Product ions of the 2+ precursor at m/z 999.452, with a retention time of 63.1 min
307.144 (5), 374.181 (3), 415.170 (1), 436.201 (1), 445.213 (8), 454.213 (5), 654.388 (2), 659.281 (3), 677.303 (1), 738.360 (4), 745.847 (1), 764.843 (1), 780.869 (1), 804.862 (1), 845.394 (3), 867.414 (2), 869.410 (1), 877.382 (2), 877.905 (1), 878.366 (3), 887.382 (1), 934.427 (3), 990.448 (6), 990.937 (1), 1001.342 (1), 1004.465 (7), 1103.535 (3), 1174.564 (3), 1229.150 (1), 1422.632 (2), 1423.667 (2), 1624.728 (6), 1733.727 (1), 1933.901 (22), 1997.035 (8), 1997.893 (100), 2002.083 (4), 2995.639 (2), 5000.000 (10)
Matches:
  MLEAMTM(+15.99)AVHEGNIFC(+57.02)K (prob. 0.99)
PTMs: oxidation on M7 and carbamidomethylation on C16 | Precursor neutral mass: 1996.889 Da
Ions assigned: 307.144 [y2], 374.181 [b3], 436.201 [y3-H2O], 445.213 [b4], 454.213 [y3], 659.281 [b12++], 677.303 [b6], 738.360 [y6], 845.394 [y15-CH4SO++], 867.414 [y7], 877.382 [y15++], 990.448 [precursor-H2O++], 990.937 [precursor-NH3++], 1004.465 [y8], 1103.535 [y9], 1174.564 [y10], 1422.632 [y12], 1624.728 [y14], 1997.893 [precursor]

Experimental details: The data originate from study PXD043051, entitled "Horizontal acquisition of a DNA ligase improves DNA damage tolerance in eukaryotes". The sample is from Adineta vaga. Conditions of this sample: material: whole animal soluble protein extract. Enzymatic digestion was performed using trypsin. Spectra from timsTOF Pro.